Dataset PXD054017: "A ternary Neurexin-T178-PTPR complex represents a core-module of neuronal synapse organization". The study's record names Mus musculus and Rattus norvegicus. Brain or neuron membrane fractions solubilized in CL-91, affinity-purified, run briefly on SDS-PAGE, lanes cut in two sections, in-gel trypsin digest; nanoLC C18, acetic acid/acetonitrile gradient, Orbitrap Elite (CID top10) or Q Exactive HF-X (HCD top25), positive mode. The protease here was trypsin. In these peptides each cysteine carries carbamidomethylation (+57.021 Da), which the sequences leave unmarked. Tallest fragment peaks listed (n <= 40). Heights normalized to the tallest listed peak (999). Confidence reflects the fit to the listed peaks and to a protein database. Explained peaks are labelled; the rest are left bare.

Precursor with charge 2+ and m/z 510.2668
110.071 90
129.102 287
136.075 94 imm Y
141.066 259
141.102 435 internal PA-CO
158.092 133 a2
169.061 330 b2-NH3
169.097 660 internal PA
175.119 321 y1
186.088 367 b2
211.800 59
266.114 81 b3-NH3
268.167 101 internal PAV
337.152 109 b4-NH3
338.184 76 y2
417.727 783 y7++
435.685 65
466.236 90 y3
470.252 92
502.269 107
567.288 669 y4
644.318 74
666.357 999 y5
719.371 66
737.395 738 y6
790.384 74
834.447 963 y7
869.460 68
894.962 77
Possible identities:
* ANPAVTQYR: 99%
PTMs: none; Chemical formula: C44H70N14O14; Calculated mass: 1018.5196 Da; Backbone bonds with an ion: 7 of 8; Observed mass: 1018.519 Da